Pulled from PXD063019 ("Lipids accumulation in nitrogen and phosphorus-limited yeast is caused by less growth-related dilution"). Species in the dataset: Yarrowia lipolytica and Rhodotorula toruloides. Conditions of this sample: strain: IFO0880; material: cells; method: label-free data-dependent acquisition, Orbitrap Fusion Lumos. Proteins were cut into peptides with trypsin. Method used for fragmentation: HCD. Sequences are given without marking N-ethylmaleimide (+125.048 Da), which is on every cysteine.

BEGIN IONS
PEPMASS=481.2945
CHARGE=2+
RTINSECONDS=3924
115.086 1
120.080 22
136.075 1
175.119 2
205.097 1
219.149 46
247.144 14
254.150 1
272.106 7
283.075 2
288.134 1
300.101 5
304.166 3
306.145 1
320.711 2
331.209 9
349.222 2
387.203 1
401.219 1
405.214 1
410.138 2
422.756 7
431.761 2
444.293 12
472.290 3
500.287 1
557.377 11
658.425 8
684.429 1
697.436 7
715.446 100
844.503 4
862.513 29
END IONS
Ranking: {"VFGTLLGVR": "99%"}
Formula: C45H76N12O11
Theoretical neutral mass: 960.5757 Da
Share of listed intensity explained: 93%
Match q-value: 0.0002
Order not fixed by the main ion series: G7-V8
Fragment matches: F immonium = 120.080 | y(1) = 175.119 | int. FG = 205.097 | a(2) = 219.149 | b(2) = 247.144 | int. FGT-H2O = 288.134 | b(3) = 304.166 | int. FGT = 306.145 | y(6)-H2O^2 = 320.711 | y(3) = 331.209 | y(7)-H2O^2 = 349.222 | b(4)-H2O = 387.203 | b(4) = 405.214 | y(8)-H2O^2 = 422.756 | y(8)^2 = 431.761 | y(4) = 444.293 | parent-H2O^2 = 472.290 | b(5)-H2O = 500.287 | y(5) = 557.377 | y(6) = 658.425 | y(7)-H2O = 697.436 | y(7) = 715.446 | y(8)-H2O = 844.503 | y(8) = 862.513